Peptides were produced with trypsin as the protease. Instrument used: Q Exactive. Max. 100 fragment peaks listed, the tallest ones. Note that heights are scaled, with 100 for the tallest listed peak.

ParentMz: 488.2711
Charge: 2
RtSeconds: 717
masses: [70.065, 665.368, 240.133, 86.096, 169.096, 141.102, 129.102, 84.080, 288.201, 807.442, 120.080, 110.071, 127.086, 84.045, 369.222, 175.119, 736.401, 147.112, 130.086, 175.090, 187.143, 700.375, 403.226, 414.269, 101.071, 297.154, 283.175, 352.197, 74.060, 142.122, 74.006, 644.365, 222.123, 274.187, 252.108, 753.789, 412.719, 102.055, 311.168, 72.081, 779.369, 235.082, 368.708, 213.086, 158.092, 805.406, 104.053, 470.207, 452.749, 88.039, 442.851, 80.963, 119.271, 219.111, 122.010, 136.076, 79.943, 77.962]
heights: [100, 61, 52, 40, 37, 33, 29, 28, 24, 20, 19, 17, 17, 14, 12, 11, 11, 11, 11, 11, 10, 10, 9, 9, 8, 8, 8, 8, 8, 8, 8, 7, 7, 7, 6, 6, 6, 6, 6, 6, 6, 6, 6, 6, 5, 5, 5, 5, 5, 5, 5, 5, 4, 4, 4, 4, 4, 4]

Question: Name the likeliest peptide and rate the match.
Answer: APAAPAQPPR
Confidence: 99%

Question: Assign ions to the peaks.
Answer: {"Imm-P": 70.065, "y6": 665.368, "b3": 240.133, "b2": 169.096, "a2": 141.102, "y8": 807.442, "Imm-Q-NH3": 84.045, "y3": 369.222, "y1": 175.119, "y7": 736.401, "Imm-Q": 101.071, "int PAQ": 297.154, "a4": 283.175, "y3-NH3": 352.197, "b3-H2O": 222.123, "b4": 311.168, "y7++": 368.708, "y1-NH3": 158.092, "y9++": 452.749}

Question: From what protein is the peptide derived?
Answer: Cytoplasmic 60S subunit biogenesis factor ZNF622 (ZNF622, A0A8P0THT0), residues 147 to 156.

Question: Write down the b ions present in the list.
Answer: b2, b3 and b4.